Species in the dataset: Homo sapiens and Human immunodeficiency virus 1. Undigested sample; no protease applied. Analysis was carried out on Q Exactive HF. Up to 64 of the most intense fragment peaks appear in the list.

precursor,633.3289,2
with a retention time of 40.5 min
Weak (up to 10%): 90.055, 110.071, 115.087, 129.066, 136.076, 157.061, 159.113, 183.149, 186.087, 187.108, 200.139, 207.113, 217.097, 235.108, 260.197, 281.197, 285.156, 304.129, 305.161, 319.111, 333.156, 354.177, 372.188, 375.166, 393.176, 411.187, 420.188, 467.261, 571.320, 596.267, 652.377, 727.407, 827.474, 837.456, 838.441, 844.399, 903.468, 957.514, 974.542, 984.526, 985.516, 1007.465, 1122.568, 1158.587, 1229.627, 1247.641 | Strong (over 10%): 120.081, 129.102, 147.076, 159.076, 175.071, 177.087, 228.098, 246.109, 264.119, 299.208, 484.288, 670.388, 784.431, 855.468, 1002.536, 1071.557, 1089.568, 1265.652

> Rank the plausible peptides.
KAVGQSVGGAFSSA (prob. 99%)

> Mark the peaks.
90.055 y(1); 120.081 immonium F; 129.066 int(GA); 147.076 int(SS-CO); 157.061 int(SS-H2O); 159.076 y(2)-H2O; 159.113 int(SV-CO); 175.071 int(SS); 177.087 y(2); 186.087 int(GQ); 187.108 int(SV); 200.139 b(2); 207.113 int(FS-CO); 217.097 int(FS-H2O); 235.108 int(FS); 246.109 y(3)-H2O; 264.119 y(3); 281.197 b(3)-H2O; 285.156 int(VGQ); 299.208 b(3); 333.156 int(GGAF); 372.188 int(VGQS); 393.176 y(4)-H2O; 411.187 y(4); 467.261 b(5)-NH3; 484.288 b(5); 571.320 b(6); 596.267 y(7); 652.377 b(7)-H2O; 670.388 b(7); 727.407 b(8); 784.431 b(9); 827.474 a(10); 837.456 b(10)-H2O; 838.441 b(10)-NH3; 855.468 b(10); 974.542 a(11); 984.526 b(11)-H2O; 985.516 b(11)-NH3; 1002.536 b(11); 1071.557 b(12)-H2O; 1089.568 b(12); 1158.587 b(13)-H2O; 1265.652 parent

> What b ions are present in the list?
b2, b3, b5, b6, b7, b8, b9, b10, b11 and b12.

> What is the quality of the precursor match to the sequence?
The deviation from the calculated m/z of 633.3279 is +1.6 ppm.

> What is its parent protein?
Late secretory pathway protein AVL9 homolog (AVL9, Q8NBF6, Homo sapiens), residues 608 to 621.

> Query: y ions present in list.
y1, y2, y3, y4 and y7.